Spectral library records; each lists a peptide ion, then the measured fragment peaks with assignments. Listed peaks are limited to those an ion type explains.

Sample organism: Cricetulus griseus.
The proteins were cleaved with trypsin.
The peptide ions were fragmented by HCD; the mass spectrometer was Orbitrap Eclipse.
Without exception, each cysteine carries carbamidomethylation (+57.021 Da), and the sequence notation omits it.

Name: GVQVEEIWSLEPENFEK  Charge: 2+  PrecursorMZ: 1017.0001
(157.10 8) = b2+,
(159.09 3) = imm W,
(200.14 5) = internal VQ-CO,
(211.11 2) = internal VE-H2O,
(227.10 2) = internal EP,
(228.13 8) = internal VQ,
(229.12 3) = internal VE,
(257.16 2) = a3+,
(258.15 3) = y2-H2O+,
(259.09 5) = internal EE,
(276.16 4) = y2+,
(285.16 46) = b3+,
(339.17 3) = internal QVE-H2O,
(340.15 2) = internal VEE-H2O,
(341.15 6) = internal PEN,
(356.23 3) = a4+,
(357.18 6) = internal QVE,
(358.16 5) = internal VEE,
(372.18 4) = internal EEI,
(384.22 13) = b4+,
(423.22 6) = y3+,
(471.24 4) = internal VEEI,
(485.27 2) = a5+,
(486.22 5) = internal QVEE,
(488.21 4) = internal PENF,
(495.26 2) = b5-H2O+,
(513.27 8) = b5+,
(516.25 2) = internal EIWS,
(537.27 12) = y4+,
(614.31 3) = a6+,
(617.26 8) = internal PENFE,
(624.30 5) = b6-H2O+,
(642.31 20) = b6+,
(666.31 3) = y5+,
(727.40 4) = a7+,
(737.38 5) = b7-H2O+,
(745.35 4) = y6-H2O+,
(746.34 8) = y6-NH3+,
(755.39 15) = b7+,
(763.36 100) = y6+,
(874.40 11) = y7-H2O+,
(892.41 23) = y7+,
(941.47 6) = b8+,
(1005.49 16) = y8+,
(1028.50 3) = b9+,
(1074.51 2) = y9-H2O+,
(1092.52 43) = y9+,
(1123.58 2) = b10-H2O+,
(1124.58 2) = b10-H2O+ 13C,
(1141.59 2) = b10+,
(1260.59 3) = y10-H2O+,
(1261.58 5) = y10-NH3+,
(1278.60 60) = y10+,
(1373.68 2) = y11-H2O+,
(1374.67 3) = y11-H2O+ 13C,
(1391.68 18) = y11+,
(1503.71 3) = y12-NH3+,
(1520.73 12) = y12+,
(1521.73 14) = y12+ 13C,
(1631.76 3) = y13-H2O+,
(1649.77 14) = y13+,
(1748.84 7) = y14+
Conf.: firm